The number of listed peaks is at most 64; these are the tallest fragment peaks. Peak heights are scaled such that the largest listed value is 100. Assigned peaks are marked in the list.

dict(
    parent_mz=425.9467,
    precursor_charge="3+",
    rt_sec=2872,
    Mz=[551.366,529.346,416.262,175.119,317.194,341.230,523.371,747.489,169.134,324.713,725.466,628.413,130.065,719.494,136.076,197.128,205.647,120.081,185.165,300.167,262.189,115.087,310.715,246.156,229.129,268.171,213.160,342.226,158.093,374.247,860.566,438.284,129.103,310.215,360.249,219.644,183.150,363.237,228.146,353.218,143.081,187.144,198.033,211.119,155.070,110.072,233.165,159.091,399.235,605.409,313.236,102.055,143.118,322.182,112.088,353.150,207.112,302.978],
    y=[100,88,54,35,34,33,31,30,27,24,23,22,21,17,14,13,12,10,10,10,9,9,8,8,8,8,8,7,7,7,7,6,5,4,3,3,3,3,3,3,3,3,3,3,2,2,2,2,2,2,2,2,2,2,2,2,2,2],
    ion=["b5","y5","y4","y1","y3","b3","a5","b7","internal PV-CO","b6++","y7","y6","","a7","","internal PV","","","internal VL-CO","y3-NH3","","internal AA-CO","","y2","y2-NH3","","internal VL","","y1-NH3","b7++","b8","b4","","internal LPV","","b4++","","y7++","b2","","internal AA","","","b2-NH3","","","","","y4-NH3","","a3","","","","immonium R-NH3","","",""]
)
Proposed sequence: ARLPLPVLVAAR
Chance of being right: 0.99
Other candidates: -
Modifications: none | Molecular formula: C59H106N18O13 | Mass error: -0.3 ppm | Matched intensity: 83% | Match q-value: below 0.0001 | Observed mass: 1274.818 Da | Residues whose order the peaks leave open: A1-R2

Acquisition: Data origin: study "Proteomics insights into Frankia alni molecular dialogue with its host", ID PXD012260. Biological source: Frankia alni ACN14a. The sample: strain: ACN14a. The protein sample was treated with trypsin for digestion. The instrument used was Q Exactive.